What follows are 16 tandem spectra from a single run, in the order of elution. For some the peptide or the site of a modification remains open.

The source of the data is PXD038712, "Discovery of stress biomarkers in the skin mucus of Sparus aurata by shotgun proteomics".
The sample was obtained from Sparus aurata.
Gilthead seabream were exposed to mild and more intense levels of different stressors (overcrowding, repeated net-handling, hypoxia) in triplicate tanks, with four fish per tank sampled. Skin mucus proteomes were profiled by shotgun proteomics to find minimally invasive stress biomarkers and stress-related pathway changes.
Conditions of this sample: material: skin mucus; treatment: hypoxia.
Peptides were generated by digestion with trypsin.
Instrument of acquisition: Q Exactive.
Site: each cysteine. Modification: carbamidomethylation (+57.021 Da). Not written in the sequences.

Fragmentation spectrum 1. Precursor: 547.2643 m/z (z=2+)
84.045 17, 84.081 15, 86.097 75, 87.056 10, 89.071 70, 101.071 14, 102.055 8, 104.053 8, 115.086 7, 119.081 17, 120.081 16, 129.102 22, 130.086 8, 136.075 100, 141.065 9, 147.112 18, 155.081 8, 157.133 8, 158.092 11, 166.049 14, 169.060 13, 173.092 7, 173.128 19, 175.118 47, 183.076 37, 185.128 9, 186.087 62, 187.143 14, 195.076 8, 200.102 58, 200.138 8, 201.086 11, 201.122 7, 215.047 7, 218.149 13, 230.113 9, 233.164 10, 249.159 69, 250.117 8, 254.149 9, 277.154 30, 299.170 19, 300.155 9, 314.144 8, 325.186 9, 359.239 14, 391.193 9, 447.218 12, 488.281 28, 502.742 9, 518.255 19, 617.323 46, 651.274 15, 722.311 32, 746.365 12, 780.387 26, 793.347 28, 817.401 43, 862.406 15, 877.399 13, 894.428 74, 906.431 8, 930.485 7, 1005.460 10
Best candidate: AQNYEEALR
ID confidence: 90%
Precursor neutral mass: 1092.514 Da
Fragment ions: 175.118 y1; 359.239 y3; 488.281 y4; 617.323 y5; 780.387 y6; 894.428 y7; 200.102 b2; 314.144 b3; 158.092 y1-NH3; 877.399 y7-NH3; 1005.460 y8-NH3; 502.742 y8-H2O^2; 183.076 b2-NH3; 157.133 int(AL-CO); 173.092 int(EA-CO); 185.128 int(AL); 201.086 int(EA); 84.045 immonium E-H2O; 86.097 immonium L/I; 87.056 immonium N; 101.071 immonium Q; 102.055 immonium E; 136.075 immonium Y
Further peaks fit a co-eluting peptide: ANLAAMESER (2+), giving 186.087 b2; 299.170 b3; 391.193 y3; 651.274 y5; 722.311 y6; 793.347 y7; 906.431 y8

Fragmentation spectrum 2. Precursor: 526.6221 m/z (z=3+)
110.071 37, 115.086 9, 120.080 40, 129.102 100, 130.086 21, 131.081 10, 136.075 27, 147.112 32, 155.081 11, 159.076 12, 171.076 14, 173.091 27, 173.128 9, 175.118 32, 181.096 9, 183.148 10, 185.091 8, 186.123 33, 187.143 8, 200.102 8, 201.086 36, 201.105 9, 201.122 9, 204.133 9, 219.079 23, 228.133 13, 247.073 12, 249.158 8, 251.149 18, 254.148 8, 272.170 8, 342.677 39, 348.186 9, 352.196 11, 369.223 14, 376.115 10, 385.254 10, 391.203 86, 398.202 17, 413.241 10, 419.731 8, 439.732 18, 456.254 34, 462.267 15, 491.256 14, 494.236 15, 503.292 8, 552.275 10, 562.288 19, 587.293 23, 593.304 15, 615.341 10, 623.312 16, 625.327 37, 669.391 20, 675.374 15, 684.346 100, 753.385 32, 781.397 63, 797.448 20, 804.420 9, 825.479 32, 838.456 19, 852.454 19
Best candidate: ASLKPTAQPPMSPPR
ID confidence: 99%
Precursor neutral mass: 1576.844 Da
Fragment ions: 175.118 y1; 272.170 y2; 369.223 y3; 456.254 y4; 587.293 y5; 684.346 y6; 342.677 y6^2; 781.397 y7; 391.203 y7^2; 159.076 b2; 249.158 b5^2; 669.391 b7; 797.448 b8; 352.196 y3-NH3; 254.148 b3-H2O; 131.081 a2; 398.202 int(PTAQ)

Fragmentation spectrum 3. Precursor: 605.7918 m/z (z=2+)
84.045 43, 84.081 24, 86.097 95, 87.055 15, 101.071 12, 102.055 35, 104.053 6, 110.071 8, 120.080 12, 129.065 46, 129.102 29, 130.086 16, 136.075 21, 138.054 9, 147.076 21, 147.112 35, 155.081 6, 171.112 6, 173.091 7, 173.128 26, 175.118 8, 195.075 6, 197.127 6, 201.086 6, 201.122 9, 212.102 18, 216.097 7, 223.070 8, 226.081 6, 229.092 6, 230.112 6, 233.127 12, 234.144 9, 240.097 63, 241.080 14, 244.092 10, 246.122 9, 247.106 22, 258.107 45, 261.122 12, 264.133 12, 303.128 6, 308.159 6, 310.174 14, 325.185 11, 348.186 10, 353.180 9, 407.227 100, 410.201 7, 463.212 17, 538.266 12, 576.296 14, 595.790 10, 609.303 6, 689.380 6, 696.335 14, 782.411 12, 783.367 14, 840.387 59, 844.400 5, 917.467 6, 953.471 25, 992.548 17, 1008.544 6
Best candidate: EQIGSSAMPYK
ID confidence: 99%
Precursor neutral mass: 1209.569 Da
Fragment ions: 147.112 y1; 310.174 y2; 407.227 y3; 538.266 y4; 609.303 y5; 696.335 y6; 783.367 y7; 840.387 y8; 953.471 y9; 258.107 b2; 129.102 y1-H2O; 130.086 y1-NH3; 240.097 b2-H2O; 241.080 b2-NH3; 353.180 b3-H2O; 410.201 b4-H2O; 102.055 a1; 230.112 a2; 171.112 int(IG); 233.127 int(PY-CO); 261.122 int(PY); 303.128 int(GSSA); 84.045 immonium E-H2O; 84.081 immonium K-NH3; 86.097 immonium L/I; 101.071 immonium Q; 104.053 immonium M; 136.075 immonium Y

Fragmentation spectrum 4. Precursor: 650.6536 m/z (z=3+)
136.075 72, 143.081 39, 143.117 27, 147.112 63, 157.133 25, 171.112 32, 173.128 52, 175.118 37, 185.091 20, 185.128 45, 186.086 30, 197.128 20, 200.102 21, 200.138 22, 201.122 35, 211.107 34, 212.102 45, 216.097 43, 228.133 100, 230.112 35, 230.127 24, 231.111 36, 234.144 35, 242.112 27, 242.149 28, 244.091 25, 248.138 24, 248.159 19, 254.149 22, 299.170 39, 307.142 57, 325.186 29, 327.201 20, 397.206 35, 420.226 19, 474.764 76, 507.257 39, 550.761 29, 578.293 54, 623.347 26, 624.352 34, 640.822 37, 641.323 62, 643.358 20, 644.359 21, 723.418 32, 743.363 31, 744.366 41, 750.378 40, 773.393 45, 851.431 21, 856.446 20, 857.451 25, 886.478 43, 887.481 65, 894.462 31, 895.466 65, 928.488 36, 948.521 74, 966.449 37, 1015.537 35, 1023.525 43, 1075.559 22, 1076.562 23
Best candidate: AASLQGLSQQDTTAASLCK
ID confidence: 90%
Precursor neutral mass: 1948.939 Da
Fragment ions: 147.112 y1; 307.142 y2; 420.226 y3; 507.257 y4; 578.293 y5; 750.378 y7; 851.431 y8; 966.449 y9; 143.081 b2; 230.112 b3; 856.446 b9; 212.102 b3-H2O; 325.186 b4-H2O; 623.347 b7-H2O; 299.170 int(LQG)

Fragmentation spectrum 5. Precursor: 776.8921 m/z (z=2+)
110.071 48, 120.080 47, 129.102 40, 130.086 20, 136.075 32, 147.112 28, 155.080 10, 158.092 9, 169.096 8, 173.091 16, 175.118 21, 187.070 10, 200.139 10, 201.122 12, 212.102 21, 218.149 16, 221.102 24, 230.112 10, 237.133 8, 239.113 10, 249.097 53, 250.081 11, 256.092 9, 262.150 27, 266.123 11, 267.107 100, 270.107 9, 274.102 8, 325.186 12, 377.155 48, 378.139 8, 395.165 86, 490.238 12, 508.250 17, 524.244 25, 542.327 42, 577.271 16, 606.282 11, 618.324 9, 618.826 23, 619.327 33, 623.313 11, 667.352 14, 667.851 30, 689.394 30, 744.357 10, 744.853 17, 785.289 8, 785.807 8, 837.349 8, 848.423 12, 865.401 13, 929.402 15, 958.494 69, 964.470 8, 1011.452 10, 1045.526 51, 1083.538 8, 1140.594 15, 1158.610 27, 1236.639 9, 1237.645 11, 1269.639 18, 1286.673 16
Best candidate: EHQISPGDFPNLAK
ID confidence: 99%
Precursor neutral mass: 1551.770 Da
Fragment ions: 147.112 y1; 218.149 y2; 542.327 y5; 689.394 y6; 958.494 y9; 1045.526 y10; 1158.610 y11; 1286.673 y12; 267.107 b2; 395.165 b3; 508.250 b4; 1011.452 b9; 129.102 y1-H2O; 130.086 y1-NH3; 200.139 y2-H2O; 201.122 y2-NH3; 1140.594 y11-H2O; 1269.639 y12-NH3; 249.097 b2-H2O; 377.155 b3-H2O; 378.139 b3-NH3; 490.238 b4-H2O; 577.271 b5-H2O; 239.113 a2; 155.080 int(PG); 212.102 int(PN); 266.123 int(HQ); 270.107 int(PGD); 325.186 int(PNL); 110.071 immonium H; 120.080 immonium F

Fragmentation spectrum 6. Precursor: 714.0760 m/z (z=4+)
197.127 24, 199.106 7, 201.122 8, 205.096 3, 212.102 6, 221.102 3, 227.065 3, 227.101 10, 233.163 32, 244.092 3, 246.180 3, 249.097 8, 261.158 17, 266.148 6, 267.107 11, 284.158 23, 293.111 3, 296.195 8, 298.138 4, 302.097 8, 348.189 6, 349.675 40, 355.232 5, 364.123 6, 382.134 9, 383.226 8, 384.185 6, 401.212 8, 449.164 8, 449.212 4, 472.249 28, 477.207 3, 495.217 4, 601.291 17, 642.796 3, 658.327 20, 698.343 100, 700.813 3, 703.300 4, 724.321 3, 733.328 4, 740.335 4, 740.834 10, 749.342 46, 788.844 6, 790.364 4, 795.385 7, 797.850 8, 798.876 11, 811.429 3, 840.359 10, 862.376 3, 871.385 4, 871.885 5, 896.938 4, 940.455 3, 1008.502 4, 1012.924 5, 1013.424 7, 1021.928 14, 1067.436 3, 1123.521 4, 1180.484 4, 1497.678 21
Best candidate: EHDIKKDDGTYYEFGEDIPEAPER
ID confidence: 90%
Precursor neutral mass: 2852.275 Da
Fragment ions: 401.212 y3; 472.249 y4; 601.291 y5; 698.343 y6; 349.675 y6^2; 811.429 y7; 267.107 b2; 382.134 b3; 495.217 b4; 733.328 b12^2; 797.850 b13^2; 871.385 b14^2; 1021.928 b17^2; 384.185 y3-NH3; 249.097 b2-H2O; 364.123 b3-H2O; 477.207 b4-H2O; 642.796 b11-H2O^2; 724.321 b12-H2O^2; 788.844 b13-H2O^2; 862.376 b14-H2O^2; 1012.924 b17-H2O^2; 1013.424 b17-NH3^2; 199.106 int(PE-CO); 205.096 int(FG); 227.101 int(PE); 293.111 int(YE); 298.138 int(PEA); 302.097 int(GED); 449.164 int(FGED); 871.885 b14^2 iso1
Further peaks fit a co-eluting peptide: FLSPVVPNYDNVHPNYHK (3+), giving 261.158 b2; 348.189 b3; 658.327 y5; 795.385 y6; 1008.502 y8; 1123.521 y9; 1497.678 y12

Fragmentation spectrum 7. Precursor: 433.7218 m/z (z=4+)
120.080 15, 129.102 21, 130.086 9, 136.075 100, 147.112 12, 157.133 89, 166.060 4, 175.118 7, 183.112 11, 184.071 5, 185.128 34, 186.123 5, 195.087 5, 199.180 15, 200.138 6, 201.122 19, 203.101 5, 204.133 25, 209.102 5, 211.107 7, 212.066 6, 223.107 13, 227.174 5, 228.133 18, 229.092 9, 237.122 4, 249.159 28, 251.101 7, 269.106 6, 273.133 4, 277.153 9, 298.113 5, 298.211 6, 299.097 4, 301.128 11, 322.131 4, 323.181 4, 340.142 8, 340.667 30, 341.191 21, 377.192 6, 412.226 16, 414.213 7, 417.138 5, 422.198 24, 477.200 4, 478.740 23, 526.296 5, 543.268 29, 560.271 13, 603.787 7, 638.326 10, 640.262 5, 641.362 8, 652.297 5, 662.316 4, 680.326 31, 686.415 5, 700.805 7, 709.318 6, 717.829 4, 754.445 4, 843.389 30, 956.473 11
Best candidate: ALLNNSYLYHMAHGK
ID confidence: 99%
Precursor neutral mass: 1730.858 Da
Fragment ions: 147.112 y1; 204.133 y2; 341.191 y3; 412.226 y4; 543.268 y5; 680.326 y6; 340.667 y6^2; 843.389 y7; 422.198 y7^2; 956.473 y8; 478.740 y8^2; 560.271 y9^2; 603.787 y10^2; 717.829 y12^2; 185.128 b2; 298.211 b3; 526.296 b5; 129.102 y1-H2O; 130.086 y1-NH3; 186.123 y2-H2O; 323.181 y3-H2O; 652.297 y11-NH3^2; 709.318 y12-NH3^2; 157.133 a2; 195.087 int(HG); 199.180 int(LL-CO); 200.138 int(LN-CO); 209.102 int(AH); 223.107 int(SY-CO); 227.174 int(LL); 228.133 int(LN); 229.092 int(NN); 249.159 int(YL-CO); 251.101 int(SY); 269.106 int(HM); 273.133 int(YH-CO); 277.153 int(YL); 301.128 int(YH); 340.142 int(HMA); 414.213 int(LYH); 477.200 int(HMAH); 136.075 immonium Y

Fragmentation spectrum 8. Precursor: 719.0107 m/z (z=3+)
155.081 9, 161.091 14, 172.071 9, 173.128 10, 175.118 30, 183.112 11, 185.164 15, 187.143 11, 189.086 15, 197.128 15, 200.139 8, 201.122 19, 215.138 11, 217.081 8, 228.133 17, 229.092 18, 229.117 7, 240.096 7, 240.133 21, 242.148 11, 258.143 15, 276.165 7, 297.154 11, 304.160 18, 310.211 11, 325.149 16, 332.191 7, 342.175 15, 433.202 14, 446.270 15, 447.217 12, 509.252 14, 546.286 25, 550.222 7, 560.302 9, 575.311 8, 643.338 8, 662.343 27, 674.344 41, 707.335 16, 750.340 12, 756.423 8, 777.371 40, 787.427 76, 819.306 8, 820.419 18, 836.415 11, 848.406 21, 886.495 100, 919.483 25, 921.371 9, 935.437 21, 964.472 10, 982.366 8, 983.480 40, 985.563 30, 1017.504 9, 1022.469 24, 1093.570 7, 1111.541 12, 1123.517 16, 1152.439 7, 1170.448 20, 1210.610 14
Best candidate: TSYDTTDSGGNAVVLQLEER
ID confidence: 90%
Precursor neutral mass: 2154.010 Da
Fragment ions: 175.118 y1; 304.160 y2; 433.202 y3; 546.286 y4; 674.344 y5; 787.427 y6; 886.495 y7; 985.563 y8; 189.086 b2; 1170.448 b12; 836.415 y16-NH3^2; 1152.439 b12-H2O; 161.091 a2; 229.092 int(GGN)
Further peaks fit a co-eluting peptide: INGGIYLM(ox)IDNAK (2+), giving 228.133 b2; 332.191 y3; 342.175 b4; 447.217 y4; 560.302 y5; 707.335 y6; 820.419 y7; 983.480 y8; 1210.610 y11

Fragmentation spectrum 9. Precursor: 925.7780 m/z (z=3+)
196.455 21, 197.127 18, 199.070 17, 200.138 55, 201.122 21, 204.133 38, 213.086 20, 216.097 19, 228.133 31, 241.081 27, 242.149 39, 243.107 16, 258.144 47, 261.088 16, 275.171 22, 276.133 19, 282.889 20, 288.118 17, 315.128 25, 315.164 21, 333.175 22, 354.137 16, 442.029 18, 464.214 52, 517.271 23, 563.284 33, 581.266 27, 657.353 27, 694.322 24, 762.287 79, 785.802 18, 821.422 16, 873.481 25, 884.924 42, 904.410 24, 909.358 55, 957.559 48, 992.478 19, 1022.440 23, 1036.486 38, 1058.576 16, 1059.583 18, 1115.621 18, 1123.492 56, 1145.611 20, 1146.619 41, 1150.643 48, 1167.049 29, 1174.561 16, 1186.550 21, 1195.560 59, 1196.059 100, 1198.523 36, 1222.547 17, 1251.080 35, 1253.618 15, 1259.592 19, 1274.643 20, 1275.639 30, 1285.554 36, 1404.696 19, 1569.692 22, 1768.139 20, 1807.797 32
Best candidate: SGIQGGGANLIHTGNLSGSQTMMVMEGK
ID confidence: 90%
Precursor neutral mass: 2774.312 Da
Fragment ions: 204.133 y2; 333.175 y3; 464.214 y4; 563.284 y5; 694.322 y6; 1198.523 y11; 1285.554 y12; 1569.692 y15; 1807.797 y17; 904.410 y17^2; 1167.049 y23^2; 1195.560 y24^2; 1259.592 y25^2; 258.144 b3; 315.164 y3-H2O; 1123.492 y10-H2O; 1186.550 y24-H2O^2; 1251.080 y25-NH3^2; 243.107 int(QGG); 1196.059 y24^2 iso1

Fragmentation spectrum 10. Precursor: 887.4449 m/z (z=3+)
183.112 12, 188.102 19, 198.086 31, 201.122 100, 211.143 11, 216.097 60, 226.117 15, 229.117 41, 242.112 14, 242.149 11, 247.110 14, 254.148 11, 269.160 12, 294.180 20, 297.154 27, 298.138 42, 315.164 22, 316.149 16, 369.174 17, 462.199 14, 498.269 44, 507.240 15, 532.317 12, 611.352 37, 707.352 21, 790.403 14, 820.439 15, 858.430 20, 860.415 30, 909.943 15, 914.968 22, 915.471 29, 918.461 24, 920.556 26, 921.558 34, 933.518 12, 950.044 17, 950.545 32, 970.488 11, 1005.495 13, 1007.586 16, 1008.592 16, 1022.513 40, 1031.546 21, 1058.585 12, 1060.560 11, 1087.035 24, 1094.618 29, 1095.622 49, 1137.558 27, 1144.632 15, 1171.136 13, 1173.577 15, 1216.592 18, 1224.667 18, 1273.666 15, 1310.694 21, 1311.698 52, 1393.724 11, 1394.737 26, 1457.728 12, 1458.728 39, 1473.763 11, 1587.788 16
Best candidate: DLSATESQLQDAQELLQEETRQK
ID confidence: 90%
Precursor neutral mass: 2659.313 Da
Fragment ions: 532.317 y4; 790.403 y6; 918.461 y7; 1031.546 y8; 1144.632 y9; 1273.666 y10; 1587.788 y13; 858.430 y14^2; 914.968 y15^2; 1022.513 y17^2; 1087.035 y18^2; 1137.558 y19^2; 1216.592 y21^2; 229.117 b2; 316.149 b3; 970.488 y16-NH3^2; 298.138 b3-H2O; 369.174 b4-H2O; 201.122 a2; 915.471 y15^2 iso1
Further peaks fit a co-eluting peptide: TPLSAAAHTHPVYCVNVVGTQNANNLISISTDGK (4+), giving 507.240 y5; 707.352 y7; 820.439 y8; 933.518 y9

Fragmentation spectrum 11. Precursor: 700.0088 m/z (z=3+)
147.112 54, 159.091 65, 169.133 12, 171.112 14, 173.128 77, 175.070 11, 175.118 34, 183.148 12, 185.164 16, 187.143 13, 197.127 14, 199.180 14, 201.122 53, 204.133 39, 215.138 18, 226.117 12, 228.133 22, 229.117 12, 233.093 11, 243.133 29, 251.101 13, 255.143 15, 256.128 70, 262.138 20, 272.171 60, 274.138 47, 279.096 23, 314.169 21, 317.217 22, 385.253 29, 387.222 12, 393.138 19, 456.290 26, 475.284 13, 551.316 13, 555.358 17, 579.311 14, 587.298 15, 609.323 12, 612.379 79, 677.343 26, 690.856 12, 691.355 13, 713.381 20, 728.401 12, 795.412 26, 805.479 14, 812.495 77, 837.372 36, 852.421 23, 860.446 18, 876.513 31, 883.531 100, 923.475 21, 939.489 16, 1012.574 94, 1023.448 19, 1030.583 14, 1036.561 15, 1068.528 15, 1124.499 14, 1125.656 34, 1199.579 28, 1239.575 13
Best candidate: MSAATVAVQGSGWGWLGYEK
ID confidence: 90%
Precursor neutral mass: 2097.005 Da
Fragment ions: 147.112 y1; 609.323 y5; 852.421 y7; 1239.575 y11; 159.091 immonium W

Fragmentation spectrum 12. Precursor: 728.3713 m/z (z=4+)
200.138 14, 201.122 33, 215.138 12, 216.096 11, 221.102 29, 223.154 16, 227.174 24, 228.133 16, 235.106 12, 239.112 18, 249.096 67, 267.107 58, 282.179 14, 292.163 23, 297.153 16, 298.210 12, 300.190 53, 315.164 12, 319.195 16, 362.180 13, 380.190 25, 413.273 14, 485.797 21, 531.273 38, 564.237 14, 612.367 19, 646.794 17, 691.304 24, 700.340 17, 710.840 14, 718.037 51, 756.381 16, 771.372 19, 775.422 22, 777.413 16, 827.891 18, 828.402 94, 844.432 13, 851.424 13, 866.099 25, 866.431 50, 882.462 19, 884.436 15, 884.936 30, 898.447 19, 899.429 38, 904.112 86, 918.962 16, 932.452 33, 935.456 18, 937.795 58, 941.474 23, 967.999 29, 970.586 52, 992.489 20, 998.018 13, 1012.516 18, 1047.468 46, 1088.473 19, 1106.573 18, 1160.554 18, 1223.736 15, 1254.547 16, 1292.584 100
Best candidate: EHISDLGVHQVALLTHIDQICPDTAK
ID confidence: 90%
Precursor neutral mass: 2909.456 Da
Fragment ions: 319.195 y3; 531.273 y5; 691.304 y6; 932.452 y8; 1047.468 y9; 1160.554 y10; 756.381 y13^2; 844.432 y23^3; 267.107 b2; 380.190 b3; 851.424 b8; 898.447 b24^3; 200.138 y2-H2O; 201.122 y2-NH3; 249.096 b2-H2O; 362.180 b3-H2O; 564.237 b5-H2O; 239.112 a2; 298.210 int(ALL)

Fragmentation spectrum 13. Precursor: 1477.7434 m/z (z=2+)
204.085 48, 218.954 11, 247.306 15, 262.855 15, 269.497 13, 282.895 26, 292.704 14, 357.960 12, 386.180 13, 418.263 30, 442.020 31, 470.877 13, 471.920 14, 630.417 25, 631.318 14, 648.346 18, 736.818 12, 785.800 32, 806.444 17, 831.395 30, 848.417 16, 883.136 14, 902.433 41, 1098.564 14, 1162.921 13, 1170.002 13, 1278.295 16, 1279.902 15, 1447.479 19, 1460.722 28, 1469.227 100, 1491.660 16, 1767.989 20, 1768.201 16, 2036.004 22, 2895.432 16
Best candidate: QTAPIHAEAPEFTDMSVEQEILVTGIK
ID confidence: 60%
Precursor neutral mass: 2953.472 Da
Fragment ions: 418.263 y4; 630.417 y6; 2036.004 y18; 648.346 b6; 848.417 b8; 631.318 b6-NH3; 831.395 b8-NH3; 902.433 b9-NH3; 1491.660 b14-NH3; 1469.227 parent-NH3^2

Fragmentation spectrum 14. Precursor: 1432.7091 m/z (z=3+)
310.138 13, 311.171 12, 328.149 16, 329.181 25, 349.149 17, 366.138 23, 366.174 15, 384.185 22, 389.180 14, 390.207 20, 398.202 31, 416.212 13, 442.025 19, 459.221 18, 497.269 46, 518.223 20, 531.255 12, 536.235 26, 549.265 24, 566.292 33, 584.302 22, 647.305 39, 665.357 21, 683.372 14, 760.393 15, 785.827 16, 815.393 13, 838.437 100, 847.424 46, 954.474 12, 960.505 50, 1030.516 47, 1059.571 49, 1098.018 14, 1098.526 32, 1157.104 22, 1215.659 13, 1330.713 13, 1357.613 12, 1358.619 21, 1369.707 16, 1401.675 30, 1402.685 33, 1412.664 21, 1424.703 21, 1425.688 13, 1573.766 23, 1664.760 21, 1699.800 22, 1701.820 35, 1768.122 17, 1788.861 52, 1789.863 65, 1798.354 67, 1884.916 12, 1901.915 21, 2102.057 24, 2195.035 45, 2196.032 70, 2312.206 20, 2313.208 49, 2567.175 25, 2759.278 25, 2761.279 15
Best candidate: SQLSVSVPPYTPVFLDGWQPPVSDSTSQTLEDPIESQHK
ID confidence: 60%
Precursor neutral mass: 4295.105 Da
Fragment ions: 838.437 y7; 1424.703 y12; 1699.800 y15; 2195.035 y20; 1098.018 y20^2; 1798.354 y32^2; 329.181 b3; 416.212 b4; 2102.057 b19; 311.171 b3-H2O; 398.202 b4-H2O; 497.269 b5-H2O; 584.302 b6-H2O; 683.372 b7-H2O; 459.221 int(PPYT); 1098.526 y20^2 iso1; 2196.032 y20 iso1

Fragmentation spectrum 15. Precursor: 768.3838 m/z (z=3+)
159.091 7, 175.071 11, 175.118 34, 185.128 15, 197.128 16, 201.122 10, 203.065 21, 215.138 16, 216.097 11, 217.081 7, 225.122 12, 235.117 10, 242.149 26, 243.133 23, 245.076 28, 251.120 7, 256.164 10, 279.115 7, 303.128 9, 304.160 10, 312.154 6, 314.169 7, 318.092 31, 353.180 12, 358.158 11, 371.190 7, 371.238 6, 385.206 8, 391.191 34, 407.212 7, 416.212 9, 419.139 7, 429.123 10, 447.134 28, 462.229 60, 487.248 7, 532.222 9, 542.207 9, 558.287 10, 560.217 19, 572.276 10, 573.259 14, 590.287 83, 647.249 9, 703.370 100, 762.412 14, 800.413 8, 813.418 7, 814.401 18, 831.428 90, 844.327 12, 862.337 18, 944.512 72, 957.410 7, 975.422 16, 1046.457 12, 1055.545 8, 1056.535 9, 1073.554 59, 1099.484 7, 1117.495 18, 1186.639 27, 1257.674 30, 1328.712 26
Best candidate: SDDELSSQIAALELQLQASER
ID confidence: 99%
Precursor neutral mass: 2302.130 Da
Fragment ions: 175.118 y1; 304.160 y2; 391.191 y3; 462.229 y4; 590.287 y5; 703.370 y6; 831.428 y7; 944.512 y8; 1073.554 y9; 1186.639 y10; 1257.674 y11; 1328.712 y12; 203.065 b2; 318.092 b3; 447.134 b4; 560.217 b5; 647.249 b6; 862.337 b8; 975.422 b9; 1046.457 b10; 1117.495 b11; 572.276 y5-H2O; 573.259 y5-NH3; 813.418 y7-H2O; 814.401 y7-NH3; 407.212 y7-H2O^2; 1055.545 y9-H2O; 1056.535 y9-NH3; 429.123 b4-H2O; 542.207 b5-H2O; 844.327 b8-H2O; 957.410 b9-H2O; 1099.484 b11-H2O; 175.071 a2; 419.139 a4; 532.222 a5; 185.128 int(IA); 201.122 int(LS); 215.138 int(EL-CO); 216.097 int(SQ); 217.081 int(SE); 225.122 int(EL-H2O); 242.149 int(QI); 243.133 int(EL); 245.076 int(DE); 256.164 int(IAA); 303.128 int(SSQ); 314.169 int(ALE); 353.180 int(ELQ-H2O); 358.158 int(DEL); 371.190 int(ELQ); 385.206 int(AALE); 416.212 int(LSSQ)

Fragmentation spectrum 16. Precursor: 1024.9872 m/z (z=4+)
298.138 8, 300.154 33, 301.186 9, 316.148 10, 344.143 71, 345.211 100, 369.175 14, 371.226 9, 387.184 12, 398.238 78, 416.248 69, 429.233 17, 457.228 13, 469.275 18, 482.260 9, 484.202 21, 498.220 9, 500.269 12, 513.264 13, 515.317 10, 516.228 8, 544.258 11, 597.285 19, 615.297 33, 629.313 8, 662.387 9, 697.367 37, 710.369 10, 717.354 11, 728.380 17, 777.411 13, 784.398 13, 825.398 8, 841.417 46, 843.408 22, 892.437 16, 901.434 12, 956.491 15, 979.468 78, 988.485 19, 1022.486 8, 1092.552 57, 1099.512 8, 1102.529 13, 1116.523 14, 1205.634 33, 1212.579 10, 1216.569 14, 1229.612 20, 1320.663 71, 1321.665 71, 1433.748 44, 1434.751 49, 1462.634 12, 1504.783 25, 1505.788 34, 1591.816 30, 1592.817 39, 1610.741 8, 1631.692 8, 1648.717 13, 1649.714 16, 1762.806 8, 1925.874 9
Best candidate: ALDVNPYQTNLVASGGNESEIYIWDMNNFGSPMAPGPK
ID confidence: 90%
Precursor neutral mass: 4095.920 Da
Fragment ions: 301.186 y3; 398.238 y4; 469.275 y5; 697.367 y7; 784.398 y8; 841.417 y9; 988.485 y10; 1102.529 y11; 1216.569 y12; 1462.634 y14; 1648.717 y15; 300.154 b3; 513.264 b5; 901.434 b8; 1116.523 b10; 1229.612 b11; 1631.692 y15-NH3; 1212.579 b11-NH3; 371.226 int(LVAS); 717.354 int(PYQTNL); 1649.714 y15 iso1